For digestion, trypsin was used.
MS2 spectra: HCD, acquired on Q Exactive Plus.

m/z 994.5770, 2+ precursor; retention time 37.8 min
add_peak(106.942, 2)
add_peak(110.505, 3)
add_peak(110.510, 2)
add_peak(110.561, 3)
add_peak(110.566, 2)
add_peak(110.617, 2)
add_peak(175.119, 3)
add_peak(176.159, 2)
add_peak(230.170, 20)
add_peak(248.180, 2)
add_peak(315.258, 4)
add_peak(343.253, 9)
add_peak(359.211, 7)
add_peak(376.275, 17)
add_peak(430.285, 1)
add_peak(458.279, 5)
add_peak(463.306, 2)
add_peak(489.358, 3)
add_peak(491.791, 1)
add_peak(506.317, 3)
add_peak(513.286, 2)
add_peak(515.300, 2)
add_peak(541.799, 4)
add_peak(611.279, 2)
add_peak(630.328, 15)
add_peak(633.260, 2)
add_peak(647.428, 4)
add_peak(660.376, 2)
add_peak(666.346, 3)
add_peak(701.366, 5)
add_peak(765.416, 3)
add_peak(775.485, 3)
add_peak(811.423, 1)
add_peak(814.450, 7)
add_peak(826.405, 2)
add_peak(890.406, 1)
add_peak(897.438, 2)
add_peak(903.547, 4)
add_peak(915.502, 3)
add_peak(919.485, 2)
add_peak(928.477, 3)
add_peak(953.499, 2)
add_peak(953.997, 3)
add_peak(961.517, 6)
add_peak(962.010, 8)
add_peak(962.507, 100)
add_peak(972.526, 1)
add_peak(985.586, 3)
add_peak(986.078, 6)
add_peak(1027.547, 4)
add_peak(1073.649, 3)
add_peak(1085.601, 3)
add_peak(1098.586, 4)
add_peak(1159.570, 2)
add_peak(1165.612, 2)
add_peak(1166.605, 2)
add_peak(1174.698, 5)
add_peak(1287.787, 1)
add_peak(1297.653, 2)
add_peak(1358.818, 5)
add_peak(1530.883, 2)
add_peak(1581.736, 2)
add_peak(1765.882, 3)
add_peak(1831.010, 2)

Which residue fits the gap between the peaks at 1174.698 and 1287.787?
The spacing comes out at 113.089. That corresponds to leucine or isoleucine (L/I), residue mass 113.084.

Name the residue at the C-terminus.
Residue: lysine (K).

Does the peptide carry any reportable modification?
Yes, this peptide has a TMT 6/10/11-plex tag on the N-terminus and a TMT 6/10/11-plex tag on K15.

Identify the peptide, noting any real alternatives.
(+229.16)-EVGDAITGIQQGTIK(+229.16)
Confidence in the match: high

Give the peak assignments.
tag ion (230.170), y1 (376.275), b4 (630.328), b6 (814.450), b1 (359.211), b5 (701.366), b2 (458.279), y9 (1174.698), y11 (1358.818), y4 (647.428), y6 (903.547), b9 (1085.601), y8 (1073.649), y2 (489.358), b7 (915.502), y5 (775.485), b3 (515.300), y10 (1287.787), b8 (972.526), a2 (430.285)

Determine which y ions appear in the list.
y1, y2, y4, y5, y6, y8, y9, y10 and y11.

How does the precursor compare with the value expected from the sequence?
Calculation gives m/z 994.5751, hence an error of +2.0 ppm.

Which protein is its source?
HAMP domain-containing protein (E8L03_00715, A0ABX6NBB4), residues 561 to 575 (other genes whose proteins hold it: 1).